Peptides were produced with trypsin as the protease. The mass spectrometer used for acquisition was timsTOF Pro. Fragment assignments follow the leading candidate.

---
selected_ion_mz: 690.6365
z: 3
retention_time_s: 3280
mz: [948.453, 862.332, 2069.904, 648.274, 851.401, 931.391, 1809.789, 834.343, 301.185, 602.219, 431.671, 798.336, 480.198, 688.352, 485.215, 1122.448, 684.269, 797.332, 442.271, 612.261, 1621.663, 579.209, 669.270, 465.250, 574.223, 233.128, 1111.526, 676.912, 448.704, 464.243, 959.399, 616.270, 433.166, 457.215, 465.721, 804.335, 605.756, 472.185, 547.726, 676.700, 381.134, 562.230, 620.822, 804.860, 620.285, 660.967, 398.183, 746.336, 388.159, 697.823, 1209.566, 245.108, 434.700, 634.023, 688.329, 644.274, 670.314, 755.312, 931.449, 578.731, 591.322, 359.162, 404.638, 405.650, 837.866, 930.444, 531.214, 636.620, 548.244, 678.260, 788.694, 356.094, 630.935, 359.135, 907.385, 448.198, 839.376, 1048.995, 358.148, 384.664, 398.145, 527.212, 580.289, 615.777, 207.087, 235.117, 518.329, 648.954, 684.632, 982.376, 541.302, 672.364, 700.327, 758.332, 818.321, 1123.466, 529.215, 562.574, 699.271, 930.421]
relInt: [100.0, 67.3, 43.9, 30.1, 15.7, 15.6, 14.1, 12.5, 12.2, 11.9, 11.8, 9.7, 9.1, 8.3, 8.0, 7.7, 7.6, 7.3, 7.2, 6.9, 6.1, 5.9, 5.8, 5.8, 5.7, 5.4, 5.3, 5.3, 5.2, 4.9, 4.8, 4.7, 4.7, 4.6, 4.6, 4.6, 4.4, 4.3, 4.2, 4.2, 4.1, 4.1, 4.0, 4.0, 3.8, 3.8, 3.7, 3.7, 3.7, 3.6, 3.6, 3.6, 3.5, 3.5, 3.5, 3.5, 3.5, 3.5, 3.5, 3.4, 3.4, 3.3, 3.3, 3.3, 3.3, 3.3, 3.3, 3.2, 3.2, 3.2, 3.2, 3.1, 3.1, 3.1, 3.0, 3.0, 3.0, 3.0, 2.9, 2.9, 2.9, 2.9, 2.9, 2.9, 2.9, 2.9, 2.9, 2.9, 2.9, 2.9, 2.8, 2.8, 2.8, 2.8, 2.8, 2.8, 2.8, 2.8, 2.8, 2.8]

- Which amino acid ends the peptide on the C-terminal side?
  It is lysine (K).

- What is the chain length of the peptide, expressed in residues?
  Residues: 16.

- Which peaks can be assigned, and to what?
  y3	301.185
y4	464.243
y6	688.352
y7	851.401
y8	948.453
y9	1111.526
y11 2+	697.823
y14	1809.789
b3	398.183
b4	529.215
b6	862.332
b6 2+	431.671
b7	959.399
b7 2+	480.198
b8	1122.448
y8-H2O	930.444
y8-NH3	931.449
y8-H2O 2+	465.721
b5-CH4SO	612.261
b6-CH4SO	798.336
a2	233.128
a6	834.343
a7	931.391
parent-H2O 3+	684.632
parent	2069.904
internal-PH	235.117
internal-YSH	388.159
internal-PYSH	485.215
internal-HMM[Oxidation]W	602.219
internal-PYSHY	648.274
internal-PHMM[Oxidation]W	699.271

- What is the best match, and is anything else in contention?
  YPHMM[Oxidation]WPYPYSHYPGK
Posterior probability: 85%
Other candidates: YPHM[Oxidation]MWPYPYSHYPGK, 10%
The site of the modification is ambiguous.